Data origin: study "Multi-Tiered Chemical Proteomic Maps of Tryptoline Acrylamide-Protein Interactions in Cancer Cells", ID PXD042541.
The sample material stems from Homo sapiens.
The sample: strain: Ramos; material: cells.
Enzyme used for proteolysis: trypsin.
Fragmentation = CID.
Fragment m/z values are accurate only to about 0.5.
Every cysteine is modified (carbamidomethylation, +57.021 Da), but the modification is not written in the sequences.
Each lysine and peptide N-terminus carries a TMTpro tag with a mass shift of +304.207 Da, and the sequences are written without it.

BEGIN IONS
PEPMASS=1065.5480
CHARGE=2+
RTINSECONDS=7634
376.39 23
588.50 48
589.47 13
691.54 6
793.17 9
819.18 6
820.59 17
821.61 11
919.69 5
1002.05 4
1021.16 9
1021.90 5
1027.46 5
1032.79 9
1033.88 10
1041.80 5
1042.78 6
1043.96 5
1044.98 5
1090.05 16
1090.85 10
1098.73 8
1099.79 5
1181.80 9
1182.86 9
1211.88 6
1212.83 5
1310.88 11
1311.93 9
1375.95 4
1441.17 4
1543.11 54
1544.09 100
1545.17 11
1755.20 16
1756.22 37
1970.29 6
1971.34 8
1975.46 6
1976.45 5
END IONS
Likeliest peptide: APDPAYIYDEFLQQR
Assignment confidence: fairly high, 90%
Elemental formula: C92[13C]7H145N21[15N]2O29 | Calculated monoisotopic mass: 2129.0754 Da | Intensity explained: 46% | Observed mass: 2129.081 Da
Assigned peaks:
376.39 → b1
588.50 → b3
589.47 → b3 13C
691.54 → y5
820.59 → y6
821.61 → y6 13C
919.69 → b6
1032.79 → b7
1098.73 → y8
1099.79 → y8 13C
1211.88 → y9
1212.83 → y9 13C
1310.88 → b9
1311.93 → b9 13C
1543.11 → y12
1755.20 → y14